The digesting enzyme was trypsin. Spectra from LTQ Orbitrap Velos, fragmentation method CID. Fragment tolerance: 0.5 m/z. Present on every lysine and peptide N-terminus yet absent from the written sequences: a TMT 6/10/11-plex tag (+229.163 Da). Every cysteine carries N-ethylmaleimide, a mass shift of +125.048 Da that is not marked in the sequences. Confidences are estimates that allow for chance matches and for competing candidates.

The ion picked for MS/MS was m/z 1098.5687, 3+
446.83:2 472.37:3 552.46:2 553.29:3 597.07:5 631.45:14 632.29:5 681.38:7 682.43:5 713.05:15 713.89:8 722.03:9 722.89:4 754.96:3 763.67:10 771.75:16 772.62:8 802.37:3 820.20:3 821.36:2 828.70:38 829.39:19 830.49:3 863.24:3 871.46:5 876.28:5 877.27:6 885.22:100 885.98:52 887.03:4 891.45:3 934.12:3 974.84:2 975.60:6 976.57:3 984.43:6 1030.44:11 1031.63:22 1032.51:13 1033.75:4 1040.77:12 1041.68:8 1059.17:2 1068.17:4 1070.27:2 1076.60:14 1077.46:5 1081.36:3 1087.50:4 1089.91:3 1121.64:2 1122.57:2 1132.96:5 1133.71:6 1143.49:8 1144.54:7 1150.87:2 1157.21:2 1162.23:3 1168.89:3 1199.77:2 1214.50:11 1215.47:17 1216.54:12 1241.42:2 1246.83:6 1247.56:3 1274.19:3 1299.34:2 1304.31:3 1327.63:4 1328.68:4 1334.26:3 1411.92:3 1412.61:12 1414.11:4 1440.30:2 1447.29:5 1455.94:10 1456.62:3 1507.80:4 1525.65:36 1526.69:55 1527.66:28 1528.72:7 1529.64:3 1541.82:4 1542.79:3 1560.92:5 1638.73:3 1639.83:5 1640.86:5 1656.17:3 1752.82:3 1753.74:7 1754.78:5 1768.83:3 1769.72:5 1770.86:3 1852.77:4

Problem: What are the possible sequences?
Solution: ADHQPLTEASYVNLPTIALCNTDSPLR - 99%

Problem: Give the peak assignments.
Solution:
y4: 472.37
y7 +NTD: 802.37
y8 +C: 1030.44
y9 +L: 1143.49
y10 +A: 1214.50
y11 +I: 1327.63
y13 +PT: 1525.65
y13^2: 763.67
y15 +NL: 1752.82
b3 +ADH: 553.29
b4 +Q: 681.38
b6 +PL: 891.45
b8 +TE: 1121.64
b11^2 +ASY: 722.03
b12 +V: 1541.82
b12^2: 771.75
b13^2 +N: 828.70
b14 +L: 1768.83
b14^2: 885.22
b17^2 +PTI: 1040.77
b10-18^2: 631.45
b11-18^2: 713.05
b17-18^2: 1031.63
y9+i: 1144.54
y11+i: 1328.68
b12+i: 1542.79